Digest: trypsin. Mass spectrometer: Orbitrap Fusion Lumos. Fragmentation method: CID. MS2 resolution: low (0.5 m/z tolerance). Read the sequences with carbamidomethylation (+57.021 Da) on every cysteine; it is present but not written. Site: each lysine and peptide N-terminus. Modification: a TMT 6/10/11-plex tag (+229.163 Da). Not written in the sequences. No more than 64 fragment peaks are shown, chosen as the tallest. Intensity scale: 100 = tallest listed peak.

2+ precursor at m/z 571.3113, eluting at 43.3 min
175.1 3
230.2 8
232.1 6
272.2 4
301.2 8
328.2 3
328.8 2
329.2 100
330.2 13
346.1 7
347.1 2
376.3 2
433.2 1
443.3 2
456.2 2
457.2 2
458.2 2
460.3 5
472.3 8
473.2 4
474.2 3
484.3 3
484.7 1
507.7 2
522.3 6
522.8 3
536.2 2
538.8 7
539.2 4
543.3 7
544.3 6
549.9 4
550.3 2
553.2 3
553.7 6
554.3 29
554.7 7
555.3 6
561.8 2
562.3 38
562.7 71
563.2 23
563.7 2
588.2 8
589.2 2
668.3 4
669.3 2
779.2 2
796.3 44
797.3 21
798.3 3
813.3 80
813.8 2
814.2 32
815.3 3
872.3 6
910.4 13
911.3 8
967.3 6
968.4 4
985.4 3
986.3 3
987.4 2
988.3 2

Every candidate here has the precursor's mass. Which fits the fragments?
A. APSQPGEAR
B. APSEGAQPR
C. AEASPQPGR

The peptide is AEASPQPGR (C). Counting the matched b and y ions gives 4 for A, 5 for B and 10 for C.

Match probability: 0.90
Peak annotations: 175.1 (y1) | 232.1 (y2) | 301.2 (b1) | 329.2 (y3) | 554.3 (y5) | 562.7 (p-H2O(2+)) | 588.2 (b4) | 589.2 (b4 iso1) | 796.3 (b6-NH3) | 797.3 (b6-NH3 iso1) | 813.3 (b6) | 910.4 (b7) | 911.3 (b7 iso1) | 967.3 (b8) | 968.4 (b8 iso1)